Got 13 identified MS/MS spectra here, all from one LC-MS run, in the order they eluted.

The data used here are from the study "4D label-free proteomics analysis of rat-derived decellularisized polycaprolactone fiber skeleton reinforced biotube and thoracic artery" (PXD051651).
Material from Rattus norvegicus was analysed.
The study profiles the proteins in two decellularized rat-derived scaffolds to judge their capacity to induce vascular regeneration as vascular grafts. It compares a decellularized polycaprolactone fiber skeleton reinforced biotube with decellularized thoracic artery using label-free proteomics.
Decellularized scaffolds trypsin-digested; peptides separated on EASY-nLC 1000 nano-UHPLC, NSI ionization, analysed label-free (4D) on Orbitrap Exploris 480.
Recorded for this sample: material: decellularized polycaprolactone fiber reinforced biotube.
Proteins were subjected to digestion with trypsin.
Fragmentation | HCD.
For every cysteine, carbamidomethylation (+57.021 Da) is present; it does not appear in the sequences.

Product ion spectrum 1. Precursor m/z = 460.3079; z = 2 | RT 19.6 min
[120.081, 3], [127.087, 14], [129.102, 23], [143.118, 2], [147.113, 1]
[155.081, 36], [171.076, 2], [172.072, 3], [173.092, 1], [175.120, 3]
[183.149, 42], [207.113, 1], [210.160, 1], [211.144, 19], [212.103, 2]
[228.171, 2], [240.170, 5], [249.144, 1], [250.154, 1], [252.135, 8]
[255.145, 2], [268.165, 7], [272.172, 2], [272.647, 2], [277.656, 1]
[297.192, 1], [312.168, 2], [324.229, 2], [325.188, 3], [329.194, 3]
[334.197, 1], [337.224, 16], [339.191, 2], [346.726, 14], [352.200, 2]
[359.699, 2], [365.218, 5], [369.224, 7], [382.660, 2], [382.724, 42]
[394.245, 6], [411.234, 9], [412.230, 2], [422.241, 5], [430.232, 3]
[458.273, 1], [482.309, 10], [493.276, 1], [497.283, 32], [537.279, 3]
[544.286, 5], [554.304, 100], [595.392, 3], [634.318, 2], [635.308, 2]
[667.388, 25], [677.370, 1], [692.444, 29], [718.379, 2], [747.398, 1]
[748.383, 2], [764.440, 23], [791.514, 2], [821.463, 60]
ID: KVPIIPPR, 99%
Explained peaks: [(175.120, "y1"), (272.172, "y2"), (369.224, "y3"), (482.309, "y4"), (595.392, "y5"), (692.444, "y6"), (346.726, "y6^2"), (791.514, "y7"), (228.171, "b2"), (255.145, "y2-NH3"), (352.200, "y3-NH3"), (210.160, "b2-H2O"), (211.144, "b2-NH3")]

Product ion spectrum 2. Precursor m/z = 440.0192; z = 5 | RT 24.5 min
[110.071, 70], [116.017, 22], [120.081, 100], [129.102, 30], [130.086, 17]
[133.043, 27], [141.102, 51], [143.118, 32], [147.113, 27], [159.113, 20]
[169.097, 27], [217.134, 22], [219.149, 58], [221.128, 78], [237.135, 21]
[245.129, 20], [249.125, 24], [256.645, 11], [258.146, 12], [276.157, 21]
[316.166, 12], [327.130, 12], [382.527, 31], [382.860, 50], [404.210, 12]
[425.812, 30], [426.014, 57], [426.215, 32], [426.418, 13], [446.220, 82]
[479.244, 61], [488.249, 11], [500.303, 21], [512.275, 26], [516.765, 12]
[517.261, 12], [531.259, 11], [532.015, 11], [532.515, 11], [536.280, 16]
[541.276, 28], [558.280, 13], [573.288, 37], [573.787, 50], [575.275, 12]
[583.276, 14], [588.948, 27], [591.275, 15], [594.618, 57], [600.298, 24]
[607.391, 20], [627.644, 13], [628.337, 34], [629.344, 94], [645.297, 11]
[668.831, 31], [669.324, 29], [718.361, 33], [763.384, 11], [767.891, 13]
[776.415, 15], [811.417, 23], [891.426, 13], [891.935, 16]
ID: APFVCSVVHEGLHNHHVEK, 99%
Explained peaks: [(147.113, "y1"), (276.157, "y2"), (512.275, "y4"), (256.645, "y4^2"), (763.384, "y6"), (600.298, "y10^2"), (668.831, "y11^2"), (446.220, "y11^3"), (718.361, "y12^2"), (479.244, "y12^3"), (767.891, "y13^2"), (811.417, "y14^2"), (541.276, "y14^3"), (891.426, "y15^2"), (594.618, "y15^3"), (627.644, "y16^3"), (425.812, "y18^5"), (169.097, "b2"), (316.166, "b3"), (129.102, "y1-H2O"), (130.086, "y1-NH3"), (258.146, "y2-H2O"), (583.276, "b11-H2O^2"), (141.102, "a2"), (217.134, "internal PF-CO"), (237.135, "internal VH"), (245.129, "internal PF"), (110.071, "imm(H)"), (120.081, "imm(F)"), (133.043, "imm(C(cam))"), (426.014, "y18^5 isotope"), (426.215, "y18^5 2nd isotope"), (426.418, "y18^5 3rd isotope"), (891.935, "y15^2 isotope")]

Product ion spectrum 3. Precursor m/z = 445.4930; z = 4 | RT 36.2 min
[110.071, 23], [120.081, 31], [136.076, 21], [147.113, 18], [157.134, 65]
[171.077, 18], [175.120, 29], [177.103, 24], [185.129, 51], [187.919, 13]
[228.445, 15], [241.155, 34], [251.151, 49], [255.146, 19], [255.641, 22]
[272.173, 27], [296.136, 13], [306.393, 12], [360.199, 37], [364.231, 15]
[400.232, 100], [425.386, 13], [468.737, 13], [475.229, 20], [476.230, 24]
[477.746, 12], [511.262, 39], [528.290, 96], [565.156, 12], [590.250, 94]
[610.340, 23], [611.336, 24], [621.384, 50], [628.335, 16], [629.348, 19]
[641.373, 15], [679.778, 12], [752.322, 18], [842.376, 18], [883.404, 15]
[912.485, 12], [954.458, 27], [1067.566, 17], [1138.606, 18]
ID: ALLGGRPEADSALQGAPR, 90%
Explained peaks: [(175.120, "y1"), (272.173, "y2"), (400.232, "y4"), (528.290, "y5"), (641.373, "y6"), (185.129, "b2"), (1067.566, "b11"), (1138.606, "b12"), (255.146, "y2-NH3"), (511.262, "y5-NH3"), (157.134, "a2")]

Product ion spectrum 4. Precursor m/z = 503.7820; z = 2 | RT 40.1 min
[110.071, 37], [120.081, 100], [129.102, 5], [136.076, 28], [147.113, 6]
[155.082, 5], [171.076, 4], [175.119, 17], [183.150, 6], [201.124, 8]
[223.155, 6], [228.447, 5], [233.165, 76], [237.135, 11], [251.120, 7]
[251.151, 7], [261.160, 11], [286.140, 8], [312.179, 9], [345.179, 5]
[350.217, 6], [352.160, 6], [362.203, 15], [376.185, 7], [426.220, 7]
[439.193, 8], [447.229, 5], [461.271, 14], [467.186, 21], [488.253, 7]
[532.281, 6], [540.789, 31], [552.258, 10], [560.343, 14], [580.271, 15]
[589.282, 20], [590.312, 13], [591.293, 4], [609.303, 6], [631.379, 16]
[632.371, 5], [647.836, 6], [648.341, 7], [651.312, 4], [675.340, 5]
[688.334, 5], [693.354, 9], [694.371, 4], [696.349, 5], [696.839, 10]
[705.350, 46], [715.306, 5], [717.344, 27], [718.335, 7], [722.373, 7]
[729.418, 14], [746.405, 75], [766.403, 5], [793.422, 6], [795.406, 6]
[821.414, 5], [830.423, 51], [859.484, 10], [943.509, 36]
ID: FLDAVVNTK, 99%
Explained peaks: [(147.113, "y1"), (362.203, "y3"), (461.271, "y4"), (560.343, "y5"), (631.379, "y6"), (746.405, "y7"), (859.484, "y8"), (261.160, "b2"), (376.185, "b3"), (447.229, "b4"), (129.102, "y1-H2O"), (345.179, "y3-NH3"), (233.165, "a2"), (286.140, "internal DAV"), (120.081, "imm(F)")]

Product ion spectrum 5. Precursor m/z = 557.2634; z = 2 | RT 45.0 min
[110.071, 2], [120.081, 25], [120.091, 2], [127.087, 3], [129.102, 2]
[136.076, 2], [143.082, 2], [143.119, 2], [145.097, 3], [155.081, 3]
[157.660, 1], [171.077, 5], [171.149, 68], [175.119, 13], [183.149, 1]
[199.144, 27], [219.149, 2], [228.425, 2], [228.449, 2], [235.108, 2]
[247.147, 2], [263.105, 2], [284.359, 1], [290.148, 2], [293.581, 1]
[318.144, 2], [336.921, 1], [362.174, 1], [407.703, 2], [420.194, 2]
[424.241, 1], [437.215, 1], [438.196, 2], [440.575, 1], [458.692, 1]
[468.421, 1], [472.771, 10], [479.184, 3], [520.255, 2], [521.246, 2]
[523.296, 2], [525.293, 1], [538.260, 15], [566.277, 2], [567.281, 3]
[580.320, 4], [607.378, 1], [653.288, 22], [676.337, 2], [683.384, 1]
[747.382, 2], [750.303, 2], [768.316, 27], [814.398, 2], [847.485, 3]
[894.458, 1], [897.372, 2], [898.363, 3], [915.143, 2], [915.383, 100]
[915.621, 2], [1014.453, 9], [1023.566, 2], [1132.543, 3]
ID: VVFDDTFDR, 99%
Explained peaks: [(175.119, "y1"), (290.148, "y2"), (437.215, "y3"), (538.260, "y4"), (653.288, "y5"), (768.316, "y6"), (915.383, "y7"), (1014.453, "y8"), (199.144, "b2"), (520.255, "y4-H2O"), (318.144, "y5-H2O^2"), (750.303, "y6-H2O"), (897.372, "y7-H2O"), (898.363, "y7-NH3"), (171.149, "a2"), (120.081, "imm(F)")]

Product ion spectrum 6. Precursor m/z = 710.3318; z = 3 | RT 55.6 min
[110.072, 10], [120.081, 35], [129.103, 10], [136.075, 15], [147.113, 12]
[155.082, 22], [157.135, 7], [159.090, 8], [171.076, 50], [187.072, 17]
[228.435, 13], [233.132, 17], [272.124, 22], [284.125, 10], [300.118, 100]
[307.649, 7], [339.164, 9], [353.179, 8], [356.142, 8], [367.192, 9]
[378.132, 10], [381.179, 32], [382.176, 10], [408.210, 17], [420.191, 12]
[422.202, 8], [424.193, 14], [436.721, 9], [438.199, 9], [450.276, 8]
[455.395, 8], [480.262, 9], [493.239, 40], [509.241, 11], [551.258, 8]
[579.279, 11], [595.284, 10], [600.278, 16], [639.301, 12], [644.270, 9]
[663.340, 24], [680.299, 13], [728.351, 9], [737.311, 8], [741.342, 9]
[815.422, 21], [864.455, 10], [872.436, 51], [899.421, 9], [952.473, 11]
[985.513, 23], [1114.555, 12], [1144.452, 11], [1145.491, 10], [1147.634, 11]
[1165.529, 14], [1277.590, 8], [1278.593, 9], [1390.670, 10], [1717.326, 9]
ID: M(+15.99)LYYGENQELGPEEIAEK, 90%
Explained peaks: [(147.113, "y1"), (815.422, "y7"), (408.210, "y7^2"), (872.436, "y8"), (436.721, "y8^2"), (985.513, "y9"), (1114.555, "y10"), (424.193, "b3"), (644.270, "b5"), (1144.452, "b9"), (129.103, "y1-H2O"), (233.132, "a2"), (284.125, "internal GPE"), (356.142, "internal PEE"), (136.075, "imm(Y)")]

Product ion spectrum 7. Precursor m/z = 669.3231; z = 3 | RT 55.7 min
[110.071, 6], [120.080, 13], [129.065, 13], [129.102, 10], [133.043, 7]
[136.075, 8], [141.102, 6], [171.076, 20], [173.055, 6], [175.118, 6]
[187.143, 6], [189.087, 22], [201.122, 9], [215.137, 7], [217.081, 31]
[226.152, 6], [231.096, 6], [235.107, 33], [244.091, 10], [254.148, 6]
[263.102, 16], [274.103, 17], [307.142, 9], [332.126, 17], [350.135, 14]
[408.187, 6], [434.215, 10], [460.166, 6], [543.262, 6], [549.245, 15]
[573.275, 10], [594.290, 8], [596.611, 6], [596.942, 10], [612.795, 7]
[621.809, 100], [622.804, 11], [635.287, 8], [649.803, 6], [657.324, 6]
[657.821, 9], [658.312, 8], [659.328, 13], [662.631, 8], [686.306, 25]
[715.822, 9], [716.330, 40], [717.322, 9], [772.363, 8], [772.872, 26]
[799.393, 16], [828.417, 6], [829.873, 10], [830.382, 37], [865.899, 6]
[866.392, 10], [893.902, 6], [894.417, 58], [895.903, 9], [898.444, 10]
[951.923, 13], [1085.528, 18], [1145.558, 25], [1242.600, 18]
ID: DFSLTEAPPGYDSVHGVSK, 90%
Explained peaks: [(828.417, "y8"), (1145.558, "y11"), (573.275, "y11^2"), (1242.600, "y12"), (621.809, "y12^2"), (657.324, "y13^2"), (772.363, "y15^2"), (263.102, "b2"), (350.135, "b3"), (129.102, "y1-H2O"), (612.795, "y12-H2O^2"), (332.126, "b3-H2O"), (235.107, "a2"), (110.071, "imm(H)"), (120.080, "imm(F)"), (136.075, "imm(Y)"), (657.821, "y13^2 isotope")]

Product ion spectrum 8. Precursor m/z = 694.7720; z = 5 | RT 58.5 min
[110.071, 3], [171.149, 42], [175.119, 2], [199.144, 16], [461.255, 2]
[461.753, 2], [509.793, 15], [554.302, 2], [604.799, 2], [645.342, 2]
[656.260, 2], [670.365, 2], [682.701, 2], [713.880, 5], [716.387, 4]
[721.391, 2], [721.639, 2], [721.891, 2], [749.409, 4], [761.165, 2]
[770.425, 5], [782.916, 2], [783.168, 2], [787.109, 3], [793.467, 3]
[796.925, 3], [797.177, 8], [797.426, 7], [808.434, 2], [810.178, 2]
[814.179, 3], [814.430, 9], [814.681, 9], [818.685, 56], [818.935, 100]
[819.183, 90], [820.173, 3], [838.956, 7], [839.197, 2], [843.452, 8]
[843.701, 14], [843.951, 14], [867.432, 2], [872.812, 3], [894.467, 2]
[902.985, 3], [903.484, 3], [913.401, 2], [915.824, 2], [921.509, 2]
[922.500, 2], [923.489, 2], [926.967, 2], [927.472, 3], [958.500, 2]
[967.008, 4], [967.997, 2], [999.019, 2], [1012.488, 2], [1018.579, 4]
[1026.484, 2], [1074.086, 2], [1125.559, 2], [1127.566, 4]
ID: VVSGSGTHEASVLVTIQQHLSPSHPQSVVHPVR, 99%
Explained peaks: [(175.119, "y1"), (793.467, "y7"), (1018.579, "y9"), (509.793, "y9^2"), (670.365, "y12^2"), (713.880, "y13^2"), (770.425, "y14^2"), (838.956, "y15^2"), (902.985, "y16^2"), (967.008, "y17^2"), (682.701, "y18^3"), (1074.086, "y19^2"), (716.387, "y19^3"), (749.409, "y20^3"), (787.109, "y21^3"), (872.812, "y24^3"), (915.824, "y25^3"), (199.144, "b2"), (894.467, "y16-NH3^2"), (958.500, "y17-NH3^2"), (171.149, "a2"), (110.071, "imm(H)"), (903.484, "y16^2 isotope")]

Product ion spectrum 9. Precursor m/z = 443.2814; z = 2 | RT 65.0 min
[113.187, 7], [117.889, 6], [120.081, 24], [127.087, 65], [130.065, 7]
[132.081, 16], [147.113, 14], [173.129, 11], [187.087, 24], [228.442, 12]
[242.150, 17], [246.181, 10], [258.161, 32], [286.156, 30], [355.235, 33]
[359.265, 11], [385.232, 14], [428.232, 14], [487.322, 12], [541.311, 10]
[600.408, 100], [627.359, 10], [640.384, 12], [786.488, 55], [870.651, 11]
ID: VWLQLVK, 99%
Explained peaks: [(147.113, "y1"), (246.181, "y2"), (359.265, "y3"), (487.322, "y4"), (600.408, "y5"), (786.488, "y6"), (286.156, "b2"), (640.384, "b5"), (385.232, "y6-NH3^2"), (258.161, "a2"), (242.150, "internal LQ"), (355.235, "internal LQL"), (428.232, "internal WLQ"), (541.311, "internal WLQL")]

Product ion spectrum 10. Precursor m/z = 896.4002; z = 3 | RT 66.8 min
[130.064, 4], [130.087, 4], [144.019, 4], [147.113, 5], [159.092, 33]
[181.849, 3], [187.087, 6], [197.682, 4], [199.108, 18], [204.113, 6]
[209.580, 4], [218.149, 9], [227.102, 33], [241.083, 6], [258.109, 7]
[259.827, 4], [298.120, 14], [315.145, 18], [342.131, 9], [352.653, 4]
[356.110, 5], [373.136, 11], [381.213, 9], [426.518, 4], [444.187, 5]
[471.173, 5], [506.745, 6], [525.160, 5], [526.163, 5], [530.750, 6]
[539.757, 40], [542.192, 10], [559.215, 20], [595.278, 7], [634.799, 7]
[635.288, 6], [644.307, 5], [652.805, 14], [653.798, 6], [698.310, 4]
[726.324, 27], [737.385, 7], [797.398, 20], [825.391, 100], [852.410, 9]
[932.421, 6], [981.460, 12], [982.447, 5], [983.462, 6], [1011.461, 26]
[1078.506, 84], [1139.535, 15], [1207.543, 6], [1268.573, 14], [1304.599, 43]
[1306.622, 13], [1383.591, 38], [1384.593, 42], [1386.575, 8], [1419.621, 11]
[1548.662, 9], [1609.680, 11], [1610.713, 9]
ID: (-17.03)-QREPTMVWQEDPEPEDENLYAK, 99%
Explained peaks: [(147.113, "y1"), (218.149, "y2"), (381.213, "y3"), (737.385, "y6"), (852.410, "y7"), (981.460, "y8"), (1078.506, "y9"), (539.757, "y9^2"), (1207.543, "y10"), (1304.599, "y11"), (652.805, "y11^2"), (1419.621, "y12"), (1548.662, "y13"), (595.278, "b5"), (726.324, "b6"), (825.391, "b7"), (1011.461, "b8"), (1139.535, "b9"), (1268.573, "b10"), (634.799, "b10^2"), (1383.591, "b11"), (1609.680, "b13"), (130.087, "y1-NH3"), (530.750, "y9-H2O^2"), (797.398, "a7"), (199.108, "internal PT"), (227.102, "internal EP"), (258.109, "internal QE"), (315.145, "internal WQ"), (342.131, "internal EDP"), (373.136, "internal QED"), (444.187, "internal WQE"), (471.173, "internal EDPE"), (559.215, "internal WQED"), (159.092, "imm(W)"), (1384.593, "b11 isotope")]

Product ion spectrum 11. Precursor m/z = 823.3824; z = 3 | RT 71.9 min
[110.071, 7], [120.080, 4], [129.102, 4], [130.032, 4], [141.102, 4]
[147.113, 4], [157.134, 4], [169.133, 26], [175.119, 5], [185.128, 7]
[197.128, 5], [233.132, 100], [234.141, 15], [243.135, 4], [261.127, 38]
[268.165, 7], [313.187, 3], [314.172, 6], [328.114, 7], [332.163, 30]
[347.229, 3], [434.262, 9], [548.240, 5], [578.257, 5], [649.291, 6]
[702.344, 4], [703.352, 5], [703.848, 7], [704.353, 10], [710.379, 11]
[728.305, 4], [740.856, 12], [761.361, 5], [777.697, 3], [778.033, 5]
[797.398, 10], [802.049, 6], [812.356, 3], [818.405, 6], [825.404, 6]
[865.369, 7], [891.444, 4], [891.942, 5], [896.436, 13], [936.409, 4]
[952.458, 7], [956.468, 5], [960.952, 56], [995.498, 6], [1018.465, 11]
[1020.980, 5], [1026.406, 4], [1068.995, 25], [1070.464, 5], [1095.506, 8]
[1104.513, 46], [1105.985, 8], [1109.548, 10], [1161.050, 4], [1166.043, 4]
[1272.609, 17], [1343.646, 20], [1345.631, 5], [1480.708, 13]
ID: M(+15.99)IATDPDDIHAYNVADFESLSK, 99%
Explained peaks: [(147.113, "y1"), (347.229, "y3"), (434.262, "y4"), (825.404, "y7"), (896.436, "y8"), (995.498, "y9"), (1109.548, "y10"), (1272.609, "y11"), (1343.646, "y12"), (1480.708, "y13"), (740.856, "y13^2"), (797.398, "y14^2"), (960.952, "y17^2"), (1018.465, "y18^2"), (1068.995, "y19^2"), (1104.513, "y20^2"), (1161.050, "y21^2"), (261.127, "b2"), (332.163, "b3"), (548.240, "b5"), (129.102, "y1-H2O"), (1095.506, "y20-H2O^2"), (197.128, "b2-CH4SO"), (268.165, "b3-CH4SO"), (233.132, "a2"), (802.049, "precursor-CH4SO^3"), (157.134, "internal IA-CO"), (185.128, "internal IA"), (328.114, "internal DPD"), (578.257, "internal PDDIH"), (649.291, "internal PDDIHA"), (110.071, "imm(H)"), (120.080, "imm(F)")]

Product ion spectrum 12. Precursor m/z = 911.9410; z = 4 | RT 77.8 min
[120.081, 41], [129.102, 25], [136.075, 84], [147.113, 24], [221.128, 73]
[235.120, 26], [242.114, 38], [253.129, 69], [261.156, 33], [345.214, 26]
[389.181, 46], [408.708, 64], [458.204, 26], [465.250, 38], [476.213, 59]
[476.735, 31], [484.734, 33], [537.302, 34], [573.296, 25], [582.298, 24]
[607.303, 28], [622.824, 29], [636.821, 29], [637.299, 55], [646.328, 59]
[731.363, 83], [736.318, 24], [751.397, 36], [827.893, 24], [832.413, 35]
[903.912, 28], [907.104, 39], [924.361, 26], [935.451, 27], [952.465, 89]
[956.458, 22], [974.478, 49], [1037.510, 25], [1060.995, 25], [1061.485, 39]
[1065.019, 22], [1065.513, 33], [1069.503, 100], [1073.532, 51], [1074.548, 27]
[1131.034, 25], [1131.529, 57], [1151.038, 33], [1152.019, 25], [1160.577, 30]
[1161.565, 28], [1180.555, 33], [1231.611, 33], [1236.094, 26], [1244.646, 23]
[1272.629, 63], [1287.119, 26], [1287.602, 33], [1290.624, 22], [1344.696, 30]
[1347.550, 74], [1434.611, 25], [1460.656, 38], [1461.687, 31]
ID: TFPNHYTIVTGLYPESHGIIDNNM(+15.99)YDVYLNK, 90%
Explained peaks: [(147.113, "y1"), (261.156, "y2"), (537.302, "y4"), (751.397, "y6"), (1061.485, "y8"), (956.458, "y16^2"), (1069.503, "y18^2"), (1151.038, "y19^2"), (1236.094, "y21^2"), (974.478, "b8"), (1073.532, "b9"), (1231.611, "b11"), (1344.696, "b12"), (129.102, "y1-H2O"), (903.912, "y15-H2O^2"), (1060.995, "y18-NH3^2"), (607.303, "b11-H2O^2"), (221.128, "a2"), (120.081, "imm(F)"), (136.075, "imm(Y)")]

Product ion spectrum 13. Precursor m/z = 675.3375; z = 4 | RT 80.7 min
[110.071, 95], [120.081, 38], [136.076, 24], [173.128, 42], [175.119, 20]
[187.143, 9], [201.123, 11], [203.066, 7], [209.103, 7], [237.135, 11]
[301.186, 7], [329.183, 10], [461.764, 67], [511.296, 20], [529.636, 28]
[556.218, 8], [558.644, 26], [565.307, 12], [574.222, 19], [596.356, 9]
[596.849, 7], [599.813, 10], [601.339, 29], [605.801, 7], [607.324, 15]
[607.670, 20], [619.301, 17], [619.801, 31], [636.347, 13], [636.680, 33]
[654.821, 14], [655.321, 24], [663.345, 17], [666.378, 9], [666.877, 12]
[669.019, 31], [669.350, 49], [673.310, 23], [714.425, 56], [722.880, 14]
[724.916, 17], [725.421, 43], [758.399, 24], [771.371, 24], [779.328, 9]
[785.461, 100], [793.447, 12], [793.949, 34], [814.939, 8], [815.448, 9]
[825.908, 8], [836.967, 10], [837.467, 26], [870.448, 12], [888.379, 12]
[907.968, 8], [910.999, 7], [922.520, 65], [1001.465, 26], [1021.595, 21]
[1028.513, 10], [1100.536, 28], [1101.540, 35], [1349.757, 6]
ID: NLM(+15.99)SSTEYQIAVFAVSAHTASEGLR, 90%
Explained peaks: [(175.119, "y1"), (870.448, "y8"), (1028.513, "y10"), (599.813, "y12^2"), (722.880, "y14^2"), (758.399, "y15^2"), (814.939, "y16^2"), (779.328, "b7"), (110.071, "imm(H)"), (120.081, "imm(F)"), (136.076, "imm(Y)"), (815.448, "y16^2 isotope")]